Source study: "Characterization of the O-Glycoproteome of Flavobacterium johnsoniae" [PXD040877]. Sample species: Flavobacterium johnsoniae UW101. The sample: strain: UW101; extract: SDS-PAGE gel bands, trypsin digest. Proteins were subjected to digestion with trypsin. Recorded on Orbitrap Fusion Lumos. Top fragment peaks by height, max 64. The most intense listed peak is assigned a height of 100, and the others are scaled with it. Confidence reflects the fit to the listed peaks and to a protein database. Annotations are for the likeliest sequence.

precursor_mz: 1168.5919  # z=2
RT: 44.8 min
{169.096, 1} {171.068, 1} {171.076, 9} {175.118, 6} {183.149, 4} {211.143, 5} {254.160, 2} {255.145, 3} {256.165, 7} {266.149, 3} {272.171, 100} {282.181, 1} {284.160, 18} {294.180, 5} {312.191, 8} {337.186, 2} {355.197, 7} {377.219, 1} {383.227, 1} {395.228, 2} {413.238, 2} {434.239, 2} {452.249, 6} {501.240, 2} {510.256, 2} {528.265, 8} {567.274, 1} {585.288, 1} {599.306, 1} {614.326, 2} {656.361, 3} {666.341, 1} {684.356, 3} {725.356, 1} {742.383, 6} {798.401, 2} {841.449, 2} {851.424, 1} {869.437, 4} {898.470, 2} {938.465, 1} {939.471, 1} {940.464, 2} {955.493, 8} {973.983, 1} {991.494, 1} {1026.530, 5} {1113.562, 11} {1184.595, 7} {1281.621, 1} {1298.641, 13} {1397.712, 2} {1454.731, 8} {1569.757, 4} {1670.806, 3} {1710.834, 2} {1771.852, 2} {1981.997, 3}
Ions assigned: 175.118 [y1] | 272.171 [y2] | 501.240 [y4] | 614.326 [y5] | 742.383 [y6] | 841.449 [y7] | 898.470 [y8] | 955.493 [y9] | 1026.530 [y10] | 1113.562 [y11] | 1184.595 [y12] | 1298.641 [y13] | 1397.712 [y14] | 1454.731 [y15] | 1569.757 [y16] | 1670.806 [y17] | 1771.852 [y18] | 1981.997 [y20] | 991.494 [y20++] | 171.076 [b2] | 284.160 [b3] | 355.197 [b4] | 452.249 [b5] | 939.471 [b10] | 254.160 [y2-H2O] | 255.145 [y2-NH3] | 725.356 [y6-NH3] | 938.465 [y9-NH3] | 1281.621 [y13-NH3] | 266.149 [b3-H2O] | 337.186 [b4-H2O] | 434.239 [b5-H2O] | 256.165 [a3] | 169.096 [internal AP] | 183.149 [internal PL-CO] | 211.143 [internal PL] | 282.181 [internal IAP] | 294.180 [internal PLT-H2O] | 312.191 [internal PLT] | 383.227 [internal APLT] | 413.238 [internal PLTT] | 528.265 [internal PLTTD] | 585.288 [internal PLTTDG]
Sequence: [+42.0106]-AGIAPLTTDGVNASAGGVQINDPR
Probability: 85%
Other candidates: none of these, 15%
Mods: acetylation on the N-terminus | Molecular formula: C98H162N30O36 | Calculated monoisotopic mass: 2335.1768 Da | Error: -3.2 ppm | Bond coverage: 21 of 23 | Species: Flavobacterium johnsoniae